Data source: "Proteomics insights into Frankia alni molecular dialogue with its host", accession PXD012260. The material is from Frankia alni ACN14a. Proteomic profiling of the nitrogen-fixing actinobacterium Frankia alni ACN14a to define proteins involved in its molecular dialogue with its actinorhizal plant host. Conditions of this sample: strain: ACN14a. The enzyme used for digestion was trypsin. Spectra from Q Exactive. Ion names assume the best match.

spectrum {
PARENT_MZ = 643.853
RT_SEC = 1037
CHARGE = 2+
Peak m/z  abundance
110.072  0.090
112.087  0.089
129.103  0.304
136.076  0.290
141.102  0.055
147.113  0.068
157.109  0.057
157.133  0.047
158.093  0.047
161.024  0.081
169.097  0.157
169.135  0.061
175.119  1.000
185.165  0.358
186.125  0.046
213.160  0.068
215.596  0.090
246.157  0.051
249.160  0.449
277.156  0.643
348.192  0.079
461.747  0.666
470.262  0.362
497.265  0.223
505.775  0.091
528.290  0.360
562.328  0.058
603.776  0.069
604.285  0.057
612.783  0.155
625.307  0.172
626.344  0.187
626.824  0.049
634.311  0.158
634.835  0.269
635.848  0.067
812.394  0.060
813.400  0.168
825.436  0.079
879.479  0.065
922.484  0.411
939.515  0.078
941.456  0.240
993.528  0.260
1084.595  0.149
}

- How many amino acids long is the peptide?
  13 residues.

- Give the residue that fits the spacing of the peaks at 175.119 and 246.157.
  The separation is 71.038, consistent with alanine (A) at residue mass 71.037.

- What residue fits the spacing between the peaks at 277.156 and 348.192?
  The spacing comes out at 71.036. That corresponds to alanine (A), residue mass 71.037.

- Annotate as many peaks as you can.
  {"y1": 175.12, "y2": 246.16, "y6": 528.29, "y10": 939.52, "y10(2+)": 470.26, "y11(2+)": 505.78, "b2": 277.16, "b3": 348.19, "y1-H2O": 157.11, "y1-NH3": 158.09, "y9-NH3": 825.44, "y10-NH3": 922.48, "y10-NH3(2+)": 461.75, "y11-NH3": 993.53, "y11-NH3(2+)": 497.27, "a2": 249.16, "int(AP-CO)": 141.10, "int(AP)": 169.10, "imm R-NH3": 112.09, "imm Y": 136.08}

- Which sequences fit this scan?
  YLAPSARPGAGAR - 99%